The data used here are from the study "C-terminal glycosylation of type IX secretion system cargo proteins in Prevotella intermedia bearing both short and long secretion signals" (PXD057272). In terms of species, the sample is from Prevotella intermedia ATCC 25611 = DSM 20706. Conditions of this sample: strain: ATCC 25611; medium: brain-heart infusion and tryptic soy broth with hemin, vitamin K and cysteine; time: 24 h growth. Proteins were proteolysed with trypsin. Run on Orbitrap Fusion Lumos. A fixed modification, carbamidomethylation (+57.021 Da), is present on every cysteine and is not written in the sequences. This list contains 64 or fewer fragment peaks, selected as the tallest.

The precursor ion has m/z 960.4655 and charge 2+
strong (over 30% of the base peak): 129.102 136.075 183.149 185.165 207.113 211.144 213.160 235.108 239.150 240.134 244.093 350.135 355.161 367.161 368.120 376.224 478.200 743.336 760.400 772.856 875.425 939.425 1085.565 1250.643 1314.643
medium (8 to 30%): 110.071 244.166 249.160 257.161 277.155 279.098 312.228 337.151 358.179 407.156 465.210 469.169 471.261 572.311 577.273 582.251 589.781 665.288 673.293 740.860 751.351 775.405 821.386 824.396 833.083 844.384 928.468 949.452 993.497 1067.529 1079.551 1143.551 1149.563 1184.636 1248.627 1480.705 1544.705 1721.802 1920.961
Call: AYDQKPIM[Oxidation]LTHDDPLF 98%
Mods: oxidation on M8 | Monoisotopic mass: 1918.9135 Da | Intensity explained: 38% | Precursor neutral mass: 1918.916 Da | Residues whose order the peaks leave open: A1-Y2, Q4-L9, L15-F16
Annotated peaks: 110.071 (H immonium) | 136.075 (Y immonium) | 207.113 (a2) | 235.108 (b2) | 350.135 (b3) | 358.179 (int(PIM[Oxidation])) | 368.120 (int(HDD)) | 376.224 (y3) | 407.156 (int(YDQ)) | 469.169 (int(THDD)) | 471.261 (int(PIM[Oxidation]L)) | 572.311 (int(PIM[Oxidation]LT)) | 743.336 (y6) | 772.856 (b13^2) | 821.386 (b14^2) | 844.384 (y7) | 928.468 (prec-64^2) | 1250.643 (y11-64) | 1314.643 (b11) | 1480.705 (b13-64) | 1544.705 (b13)